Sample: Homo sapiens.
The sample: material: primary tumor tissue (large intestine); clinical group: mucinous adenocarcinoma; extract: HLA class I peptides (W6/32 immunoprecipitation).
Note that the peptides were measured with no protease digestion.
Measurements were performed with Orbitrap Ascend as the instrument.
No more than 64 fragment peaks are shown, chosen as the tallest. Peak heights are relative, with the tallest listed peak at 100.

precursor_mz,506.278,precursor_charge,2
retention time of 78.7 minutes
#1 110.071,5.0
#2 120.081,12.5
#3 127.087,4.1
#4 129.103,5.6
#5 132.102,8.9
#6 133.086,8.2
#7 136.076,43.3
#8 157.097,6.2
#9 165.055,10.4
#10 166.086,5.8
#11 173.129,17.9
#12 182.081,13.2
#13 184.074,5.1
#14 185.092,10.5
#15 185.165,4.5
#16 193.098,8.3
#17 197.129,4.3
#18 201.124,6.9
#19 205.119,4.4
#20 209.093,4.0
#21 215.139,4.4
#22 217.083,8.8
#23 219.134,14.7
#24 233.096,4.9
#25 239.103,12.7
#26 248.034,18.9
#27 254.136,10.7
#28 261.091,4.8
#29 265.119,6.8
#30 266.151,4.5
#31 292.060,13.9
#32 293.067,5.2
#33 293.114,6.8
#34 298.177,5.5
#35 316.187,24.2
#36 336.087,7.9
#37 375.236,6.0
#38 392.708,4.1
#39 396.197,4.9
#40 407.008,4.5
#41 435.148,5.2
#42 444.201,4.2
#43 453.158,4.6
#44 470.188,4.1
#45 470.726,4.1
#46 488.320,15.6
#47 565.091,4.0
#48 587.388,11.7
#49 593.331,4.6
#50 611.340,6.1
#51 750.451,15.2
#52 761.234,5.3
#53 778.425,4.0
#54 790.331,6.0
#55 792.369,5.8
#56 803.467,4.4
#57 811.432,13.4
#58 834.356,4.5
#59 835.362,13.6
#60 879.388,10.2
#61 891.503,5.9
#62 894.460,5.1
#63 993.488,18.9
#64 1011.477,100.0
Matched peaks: {"y2 +TV": 219.134, "y3 +R": 375.236, "y4 +L": 488.320, "y5 +V": 587.388, "y7 +SE": 803.467, "b2 +(pyro)-QP": 209.093, "y2-H2O": 201.124}
Plausible peptides: {"(pyro)-QPSEVLRTV": "90%"}
Chemical formula: C44H74N12O15
Theoretical neutral mass: 1010.5397 Da
Bond coverage: 5 of 8
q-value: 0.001
Protein: ETS-related transcription factor Elf-1 (ELF1, P32519)